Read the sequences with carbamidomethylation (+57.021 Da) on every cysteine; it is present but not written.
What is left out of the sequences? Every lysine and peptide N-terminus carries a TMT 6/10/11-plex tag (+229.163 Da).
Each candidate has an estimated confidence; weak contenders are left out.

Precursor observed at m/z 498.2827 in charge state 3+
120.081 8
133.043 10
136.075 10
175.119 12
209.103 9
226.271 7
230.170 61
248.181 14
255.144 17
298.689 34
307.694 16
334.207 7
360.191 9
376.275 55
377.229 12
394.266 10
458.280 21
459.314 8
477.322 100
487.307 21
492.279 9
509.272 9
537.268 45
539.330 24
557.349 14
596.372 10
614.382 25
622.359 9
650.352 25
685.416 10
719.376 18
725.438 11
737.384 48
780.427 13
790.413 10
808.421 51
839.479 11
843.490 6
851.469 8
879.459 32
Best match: FCLSAAHTK
Estimated confidence: 0.99
Elemental formula: C61[13C]8H111N15[15N]2O17S | Calculated monoisotopic mass: 1491.8274 Da | Matched intensity: 76% | Bonds covered: 7 of 8 | Species: Homo sapiens | Neutral mass: 1491.826 Da
Matched peaks: 120.081 imm F; 133.043 imm C(cam); 209.103 AH internal; 230.170 cleaved tag; 298.689 y3-18(2+); 307.694 y3(2+); 334.207 y4-18(2+); 376.275 y1; 459.314 y2-18; 477.322 y2; 492.279 prec-18(3+); 509.272 a2; 537.268 b2; 596.372 y3-18; 614.382 y3; 622.359 a3; 650.352 b3; 685.416 y4; 719.376 b4-18; 737.384 b4; 780.427 a5; 790.413 b5-18; 808.421 b5; 843.490 y6; 879.459 b6

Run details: Sample source (organism): Homo sapiens. Sample conditions: strain: SaOS-2; material: osteosarcoma cells; tmt mix: MST4 overexpression and empty vector control, three replicates each. Digested with trypsin. Fragmentation by HCD; spectra measured on Orbitrap Fusion.